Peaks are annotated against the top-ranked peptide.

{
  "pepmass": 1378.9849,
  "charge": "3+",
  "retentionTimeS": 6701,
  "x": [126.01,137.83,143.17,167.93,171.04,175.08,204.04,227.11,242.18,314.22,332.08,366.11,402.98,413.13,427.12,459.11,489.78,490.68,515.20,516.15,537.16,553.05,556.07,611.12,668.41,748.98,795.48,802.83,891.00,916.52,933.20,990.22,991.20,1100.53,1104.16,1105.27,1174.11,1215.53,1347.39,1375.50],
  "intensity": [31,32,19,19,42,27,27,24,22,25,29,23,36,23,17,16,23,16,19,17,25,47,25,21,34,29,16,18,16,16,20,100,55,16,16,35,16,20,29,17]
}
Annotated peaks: 171.04 (b2) | 175.08 (y1) | 553.05 (y4) | 916.52 (y16++) | 933.20 (y7) | 990.22 (y8) | 991.20 (y8 iso1) | 1105.27 (y9) | 1347.39 (y11)
Sequence: AVASEDMPESLPEAEQLLQQHAGIKDEIDGHQDSYQR, 90%
Matched intensity: 35% | Protein match: Spectrin beta chain, erythrocytic (SPTB, P11277) | Protein positions: 1083-1119 | Observed mass: 4133.933 Da | Order not fixed by the main ion series: A1-V2, A3-H21, A22-D26, E27-I28, H31-D33, S34-Q36

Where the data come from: Source organism: Homo sapiens. Recorded for this sample: run type: fraction series; material: subcutaneous adipose tissue; fraction: gel slice 1. Proteolytic enzyme: trypsin. Acquired on Orbitrap Fusion Lumos. MS2 resolution: low (0.5 m/z tolerance).